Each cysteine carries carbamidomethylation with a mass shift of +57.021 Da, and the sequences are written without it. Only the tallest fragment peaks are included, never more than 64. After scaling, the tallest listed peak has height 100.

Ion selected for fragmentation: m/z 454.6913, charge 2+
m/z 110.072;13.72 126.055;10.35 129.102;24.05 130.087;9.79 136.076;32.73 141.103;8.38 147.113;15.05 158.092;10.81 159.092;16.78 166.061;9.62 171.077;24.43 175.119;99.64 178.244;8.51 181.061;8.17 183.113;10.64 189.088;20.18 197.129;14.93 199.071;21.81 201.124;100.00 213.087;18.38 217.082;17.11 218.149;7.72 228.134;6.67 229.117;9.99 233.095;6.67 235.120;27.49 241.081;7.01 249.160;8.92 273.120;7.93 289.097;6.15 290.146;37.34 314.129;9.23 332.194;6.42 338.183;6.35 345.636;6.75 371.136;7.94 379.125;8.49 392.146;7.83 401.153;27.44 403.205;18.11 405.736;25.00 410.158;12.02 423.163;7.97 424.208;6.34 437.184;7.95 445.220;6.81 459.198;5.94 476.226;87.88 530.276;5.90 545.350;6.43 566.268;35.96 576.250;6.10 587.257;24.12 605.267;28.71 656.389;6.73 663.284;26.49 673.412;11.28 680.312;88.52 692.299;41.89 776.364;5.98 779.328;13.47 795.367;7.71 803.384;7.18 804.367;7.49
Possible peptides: {"ESSEWDR": "confident"}
Elemental formula: C37H53N11O16
Explained intensity: 36%
Cleavages seen: 6 of 6
Neutral mass: 907.368 Da
Residues the ladder does not order: none
Peak identities:
y1 175.119
y3 476.226
y5 692.299
y2 290.146
y4 605.267
y4-18 587.257
b2-18 199.071
a2 189.088
b2 217.082
imm W 159.092
y6 779.328
y1-17 158.092
y2-17 273.120
y3-17 459.198

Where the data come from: The sample was sourced from Moorella thermoacetica ATCC 39073. Sample conditions: strain: ATCC 39073. Enzyme: trypsin. Acquisition: HCD on Orbitrap Fusion Lumos.